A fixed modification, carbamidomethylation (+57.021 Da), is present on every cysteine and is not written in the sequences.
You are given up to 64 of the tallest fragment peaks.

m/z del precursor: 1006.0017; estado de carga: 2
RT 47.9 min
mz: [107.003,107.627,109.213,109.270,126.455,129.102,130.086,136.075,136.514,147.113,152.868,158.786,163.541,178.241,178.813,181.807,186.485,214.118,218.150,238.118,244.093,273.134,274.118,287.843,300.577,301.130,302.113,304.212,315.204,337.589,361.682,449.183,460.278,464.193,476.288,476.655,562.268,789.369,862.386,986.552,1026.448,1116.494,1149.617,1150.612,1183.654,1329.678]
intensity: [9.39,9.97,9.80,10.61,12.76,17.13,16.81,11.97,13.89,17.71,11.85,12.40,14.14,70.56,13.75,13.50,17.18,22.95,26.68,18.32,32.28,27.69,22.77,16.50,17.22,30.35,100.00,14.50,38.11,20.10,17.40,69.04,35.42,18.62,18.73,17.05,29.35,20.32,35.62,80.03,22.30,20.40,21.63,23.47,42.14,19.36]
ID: DWFLYHYPSATAVELAK (99%)
Elemental formula: C97H135N21O26; Error: +0.1 ppm; Share of listed intensity explained: 50%; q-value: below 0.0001; Order not shown by the fragments: D1-W2, Y5-H6, P8-V13, E14-L15
Ions assigned: 302.11 b2 | 986.55 y10 | 449.18 b3 | 862.39 b6 | 460.28 y4 | 301.13 internal-YH | 562.27 b4 | 273.13 internal-YH-CO | 218.15 y2 | 1150.61 y11 isotope | 274.12 a2 | 1149.62 y11 | 464.19 internal-YHY | 147.11 y1 | 129.10 y1-H2O | 130.09 y1-NH3 | 136.08 immonium Y

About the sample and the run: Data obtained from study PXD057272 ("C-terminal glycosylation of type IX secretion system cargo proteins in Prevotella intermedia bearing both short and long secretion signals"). Sample: Prevotella intermedia ATCC 25611 = DSM 20706. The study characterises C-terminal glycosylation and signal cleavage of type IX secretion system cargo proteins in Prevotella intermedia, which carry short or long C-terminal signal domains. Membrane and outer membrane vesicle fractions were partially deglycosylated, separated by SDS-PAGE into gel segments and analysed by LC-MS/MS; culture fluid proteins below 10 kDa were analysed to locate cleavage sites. Experimental condition: strain: ATCC 25611; medium: brain-heart infusion and tryptic soy broth with hemin, vitamin K and cysteine; time: 24 h growth. The proteins had been digested by trypsin. The instrument used was Orbitrap Fusion Lumos.